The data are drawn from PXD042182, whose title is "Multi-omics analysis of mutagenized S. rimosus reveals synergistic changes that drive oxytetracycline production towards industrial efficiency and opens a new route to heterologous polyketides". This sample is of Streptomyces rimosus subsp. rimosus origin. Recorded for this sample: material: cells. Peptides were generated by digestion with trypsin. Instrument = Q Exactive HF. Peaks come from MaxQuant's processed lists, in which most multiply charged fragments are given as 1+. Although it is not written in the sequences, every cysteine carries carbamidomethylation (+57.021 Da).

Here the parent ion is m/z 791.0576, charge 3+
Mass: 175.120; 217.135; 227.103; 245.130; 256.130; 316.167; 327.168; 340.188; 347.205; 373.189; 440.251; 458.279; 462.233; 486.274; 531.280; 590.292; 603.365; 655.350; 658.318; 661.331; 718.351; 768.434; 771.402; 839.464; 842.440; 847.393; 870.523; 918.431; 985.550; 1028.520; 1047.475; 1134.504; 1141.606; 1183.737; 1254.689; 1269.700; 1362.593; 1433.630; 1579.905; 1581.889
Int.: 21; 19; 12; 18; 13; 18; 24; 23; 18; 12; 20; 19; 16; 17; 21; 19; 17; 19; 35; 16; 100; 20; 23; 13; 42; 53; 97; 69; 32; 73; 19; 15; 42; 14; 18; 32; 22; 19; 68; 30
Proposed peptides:
  GLPFAPELLAGGNSEAEGAQDATR, probability 0.99
Theoretical neutral mass: 2370.1452 Da
Share of listed intensity explained: 41%
Backbone bonds with an ion: 13 of 23
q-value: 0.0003
Organism: Streptomyces rimosus
Stretches of unproven order: G1-A5, P6-L9, G11-N13, A22-T23
Fragment matches: 175.120 -> y1, 316.167 -> PFA internal, 340.188 -> PEL internal, 347.205 -> y3, 458.279 -> a5, 462.233 -> y4, 486.274 -> b5, 590.292 -> y5, 655.350 -> PFAPEL internal, 661.331 -> y6, 718.351 -> y7, 847.393 -> y8, 918.431 -> y9, 1047.475 -> y10, 1134.504 -> y11, 1362.593 -> y14, 1433.630 -> y15